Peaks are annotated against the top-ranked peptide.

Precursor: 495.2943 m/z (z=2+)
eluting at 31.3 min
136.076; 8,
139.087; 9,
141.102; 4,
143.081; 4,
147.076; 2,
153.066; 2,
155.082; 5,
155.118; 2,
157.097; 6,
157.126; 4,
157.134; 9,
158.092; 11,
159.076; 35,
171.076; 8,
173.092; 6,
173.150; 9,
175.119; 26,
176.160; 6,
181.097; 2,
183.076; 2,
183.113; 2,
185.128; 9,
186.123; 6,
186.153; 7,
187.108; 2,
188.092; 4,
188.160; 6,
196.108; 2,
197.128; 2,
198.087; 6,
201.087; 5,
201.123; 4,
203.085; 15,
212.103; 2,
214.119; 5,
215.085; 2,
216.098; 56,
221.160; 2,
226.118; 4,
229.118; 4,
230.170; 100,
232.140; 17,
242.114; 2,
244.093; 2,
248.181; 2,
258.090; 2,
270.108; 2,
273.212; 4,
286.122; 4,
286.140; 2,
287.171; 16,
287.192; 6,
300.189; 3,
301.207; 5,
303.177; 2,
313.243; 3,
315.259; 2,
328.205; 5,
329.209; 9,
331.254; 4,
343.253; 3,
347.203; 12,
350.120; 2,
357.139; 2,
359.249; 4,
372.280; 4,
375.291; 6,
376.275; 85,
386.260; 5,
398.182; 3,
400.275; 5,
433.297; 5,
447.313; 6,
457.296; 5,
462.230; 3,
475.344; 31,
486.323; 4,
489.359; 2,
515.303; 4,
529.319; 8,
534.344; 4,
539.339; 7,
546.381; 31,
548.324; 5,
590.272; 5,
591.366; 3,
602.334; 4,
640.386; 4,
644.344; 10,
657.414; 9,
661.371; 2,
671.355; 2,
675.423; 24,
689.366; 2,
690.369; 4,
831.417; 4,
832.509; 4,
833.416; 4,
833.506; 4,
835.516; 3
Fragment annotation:
  159.076 b2
  198.087 b3-H2O
  214.119 int. GGV
  216.098 b3
  230.170 tag ion
  286.140 int. GVE
  329.209 y4-H2O^2
  359.249 y1-NH3
  376.275 y1
  475.344 y2
  546.381 y3
  657.414 y4-H2O
  675.423 y4
Interpretation: TGGVEAVK[+229.1629]
Est. probability: 99%
Modified residues: a TMT 6/10/11-plex tag on K8 | Chemical formula: C40[13C]4H77N10[15N]O14 | Calculated mass: 988.5756 Da | Mass error: -1.6 ppm | Cleavages seen: 6 of 7 | From protein: Actin nucleation-promoting factor WASL (Wasl, Q91YD9) | Protein positions: 259-266 | Species: Mus musculus | Observed mass: 988.574 Da

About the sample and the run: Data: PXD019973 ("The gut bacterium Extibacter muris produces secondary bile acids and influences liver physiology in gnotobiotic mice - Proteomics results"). Sample: Mus musculus. Cleaved with trypsin. MS/MS acquired on Q Exactive HF.